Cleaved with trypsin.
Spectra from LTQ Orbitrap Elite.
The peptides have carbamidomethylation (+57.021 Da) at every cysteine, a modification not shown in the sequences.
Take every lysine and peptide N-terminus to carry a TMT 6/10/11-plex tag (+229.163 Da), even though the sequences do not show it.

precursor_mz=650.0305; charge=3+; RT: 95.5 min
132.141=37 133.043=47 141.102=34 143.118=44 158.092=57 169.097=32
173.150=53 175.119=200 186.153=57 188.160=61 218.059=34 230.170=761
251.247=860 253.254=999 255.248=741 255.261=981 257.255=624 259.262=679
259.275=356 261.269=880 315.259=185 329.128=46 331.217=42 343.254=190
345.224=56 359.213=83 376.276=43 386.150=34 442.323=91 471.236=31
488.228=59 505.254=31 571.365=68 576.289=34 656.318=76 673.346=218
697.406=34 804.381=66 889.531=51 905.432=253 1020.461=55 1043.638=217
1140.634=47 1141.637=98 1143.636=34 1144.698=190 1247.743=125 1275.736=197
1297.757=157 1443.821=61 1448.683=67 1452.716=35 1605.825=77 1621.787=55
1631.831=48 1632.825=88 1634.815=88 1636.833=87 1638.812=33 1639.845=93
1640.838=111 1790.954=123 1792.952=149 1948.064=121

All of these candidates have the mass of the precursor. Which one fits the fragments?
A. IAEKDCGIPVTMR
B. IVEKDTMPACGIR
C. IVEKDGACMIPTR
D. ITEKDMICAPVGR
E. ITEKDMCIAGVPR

Candidate B. Matched b and y ions per candidate: 3 for A, 16 for B, 8 for C, 3 for D and 3 for E.

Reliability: 99%
Ion assignments: 133.04 imm(C(cam)); 158.09 y1-NH3; 175.12 y1; 230.17 cleaved tag; 315.26 a1; 329.13 int PAC; 343.25 b1; 345.22 y3; 386.15 int PACG; 442.32 b2; 488.23 y4-NH3; 505.25 y4; 571.37 b3; 576.29 y5; 656.32 y6-NH3; 673.35 y6; 804.38 y7; 905.43 y8; 1020.46 y9; 1043.64 b5; 1144.70 b6; 1247.74 a7; 1275.74 b7; 1443.82 b9; 1605.83 y12; 1948.06 p